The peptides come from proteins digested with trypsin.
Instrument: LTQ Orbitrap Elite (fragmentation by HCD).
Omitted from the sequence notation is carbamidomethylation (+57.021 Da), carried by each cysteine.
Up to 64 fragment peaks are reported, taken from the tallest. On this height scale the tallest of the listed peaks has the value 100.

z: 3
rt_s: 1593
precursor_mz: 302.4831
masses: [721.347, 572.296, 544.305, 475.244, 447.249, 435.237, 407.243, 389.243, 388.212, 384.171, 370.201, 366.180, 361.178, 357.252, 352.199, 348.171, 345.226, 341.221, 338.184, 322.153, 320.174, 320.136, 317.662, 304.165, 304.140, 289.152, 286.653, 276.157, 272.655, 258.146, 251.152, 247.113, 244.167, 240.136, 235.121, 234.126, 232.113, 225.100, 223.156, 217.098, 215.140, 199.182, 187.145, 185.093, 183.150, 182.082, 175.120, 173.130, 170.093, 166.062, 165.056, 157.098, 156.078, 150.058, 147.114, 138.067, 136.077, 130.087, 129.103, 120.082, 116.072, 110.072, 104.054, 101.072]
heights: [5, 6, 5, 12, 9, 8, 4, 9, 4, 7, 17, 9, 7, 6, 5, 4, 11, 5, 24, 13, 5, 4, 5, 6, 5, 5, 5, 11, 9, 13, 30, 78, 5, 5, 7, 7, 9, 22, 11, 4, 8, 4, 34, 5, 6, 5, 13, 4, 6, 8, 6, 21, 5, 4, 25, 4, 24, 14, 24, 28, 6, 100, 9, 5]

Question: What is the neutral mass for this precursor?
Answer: 904.427 Da; that is (m/z − 1.00728) times 3.

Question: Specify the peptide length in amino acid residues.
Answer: The peptide has 8 residues.

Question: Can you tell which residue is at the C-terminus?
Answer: Residue: methionine (M).

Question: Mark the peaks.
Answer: y1 (150.06); y2 (247.11); y3 (384.17); y5 2+ (317.66); y6 (721.35); y6 2+ (361.18); b2 (185.09); a2 (157.10); internal PSH-H2O (304.14); internal SHL-H2O (320.17); internal PSH (322.15); internal SHL (338.18); internal HLH (388.21); internal PSHL (435.24); internal SHLH (475.24); internal PSHLH (572.30); imm(M) (104.05); imm(H) (110.07)

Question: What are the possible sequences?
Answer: SPSHLHPM
Estimated confidence: 98%
Alternative assignments: -

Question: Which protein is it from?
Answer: Citrate synthase (CIT1, A0A1D8PSH3), residues 157 to 164.

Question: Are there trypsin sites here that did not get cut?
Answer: It has none.

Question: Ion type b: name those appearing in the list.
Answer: b2.

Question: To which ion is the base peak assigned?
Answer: That's imm(H) at m/z 110.072, in other words the immonium ion of histidine.